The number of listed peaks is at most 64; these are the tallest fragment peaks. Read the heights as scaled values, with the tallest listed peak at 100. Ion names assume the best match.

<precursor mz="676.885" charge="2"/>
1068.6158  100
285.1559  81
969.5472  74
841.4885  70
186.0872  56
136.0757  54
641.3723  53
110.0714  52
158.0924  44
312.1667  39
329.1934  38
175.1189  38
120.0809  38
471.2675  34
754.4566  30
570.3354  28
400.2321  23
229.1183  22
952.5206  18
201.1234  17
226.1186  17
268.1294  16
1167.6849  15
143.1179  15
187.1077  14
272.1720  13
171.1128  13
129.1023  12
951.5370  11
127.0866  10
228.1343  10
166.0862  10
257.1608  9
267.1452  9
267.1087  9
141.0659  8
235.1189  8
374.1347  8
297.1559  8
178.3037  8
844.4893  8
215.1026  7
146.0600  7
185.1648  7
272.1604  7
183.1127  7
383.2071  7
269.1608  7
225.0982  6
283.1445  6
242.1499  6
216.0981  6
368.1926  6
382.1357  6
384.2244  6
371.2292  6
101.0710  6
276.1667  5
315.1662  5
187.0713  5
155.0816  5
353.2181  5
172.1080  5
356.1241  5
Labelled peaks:
  175.1189 y1
  329.1934 y3
  400.2321 y4
  471.2675 y5
  570.3354 y6
  641.3723 y7
  754.4566 y8
  841.4885 y9
  969.5472 y10
  1068.6158 y11
  1167.6849 y12
  186.0872 b2
  285.1559 b3
  384.2244 b4
  312.1667 y3-NH3
  383.2071 y4-NH3
  951.5370 y10-H2O
  952.5206 y10-NH3
  267.1452 b3-H2O
  268.1294 b3-NH3
  158.0924 a2
  257.1608 a3
  127.0866 internal PG-CO
  143.1179 internal AV-CO
  155.0816 internal PG
  171.1128 internal AV
  183.1127 internal SL-H2O
  201.1234 internal SL
  216.0981 internal QS
  226.1186 internal APG
  228.1343 internal VQ
  242.1499 internal AVA
  272.1604 internal SLA
  297.1559 internal AAPG
  315.1662 internal VQS
  371.2292 internal SLAV
  101.0710 imm. Q
Best match: NAVVQSLAVAAPGR (0.99)
Modifications: none; Elemental formula: C58H101N19O18; Share of listed intensity explained: 73%; Bond coverage: 11 of 13; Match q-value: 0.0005; From protein: Laminin subunit gamma-1 (O3P69_006102, A0AAW0U5X4); Position in protein: 575-588; Species: Scylla paramamosain

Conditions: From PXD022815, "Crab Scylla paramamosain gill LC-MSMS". Taxonomy: Scylla paramamosain. Protein cleavage by trypsin. Precursors were fragmented using HCD; instrument: Orbitrap Fusion Lumos.